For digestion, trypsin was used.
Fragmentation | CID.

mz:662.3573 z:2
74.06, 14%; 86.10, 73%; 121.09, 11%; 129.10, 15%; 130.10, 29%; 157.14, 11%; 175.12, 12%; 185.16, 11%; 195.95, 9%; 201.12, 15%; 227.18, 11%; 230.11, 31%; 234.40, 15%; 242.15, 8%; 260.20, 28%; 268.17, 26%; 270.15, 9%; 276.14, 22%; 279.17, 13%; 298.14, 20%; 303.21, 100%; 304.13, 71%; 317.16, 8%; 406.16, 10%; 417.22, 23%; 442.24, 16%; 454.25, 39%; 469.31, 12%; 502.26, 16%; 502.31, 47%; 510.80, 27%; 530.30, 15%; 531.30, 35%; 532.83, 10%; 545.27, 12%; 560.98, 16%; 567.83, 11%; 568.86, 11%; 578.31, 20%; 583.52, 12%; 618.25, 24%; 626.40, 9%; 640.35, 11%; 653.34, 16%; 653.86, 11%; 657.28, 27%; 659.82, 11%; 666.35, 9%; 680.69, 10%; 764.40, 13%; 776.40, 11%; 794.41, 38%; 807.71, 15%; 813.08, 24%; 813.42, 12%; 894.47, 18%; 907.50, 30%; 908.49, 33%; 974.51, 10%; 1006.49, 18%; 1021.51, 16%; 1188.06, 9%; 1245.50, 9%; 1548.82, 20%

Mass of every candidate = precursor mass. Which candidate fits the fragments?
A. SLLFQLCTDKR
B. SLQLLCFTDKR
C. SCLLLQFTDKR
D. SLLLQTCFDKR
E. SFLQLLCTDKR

It's C: SCLLLQFTDKR. Number of matched b and y ions: 4 for A, 5 for B, 11 for C, 4 for D and 3 for E.

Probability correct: 98%
Marked peaks: 303.21 is y2, 86.10 is L/I immonium, 304.13 is b3, 502.31 is a5, 454.25 is y7²⁺, 794.41 is y6, 907.50 is y7, 510.80 is y8²⁺, 417.22 is b4, 276.14 is a3, 502.26 is y4-NH3, 1021.51 is b9, 530.30 is b5, 74.06 is T immonium, 175.12 is y1, 640.35 is b6-H2O, 776.40 is y6-H2O, 666.35 is y5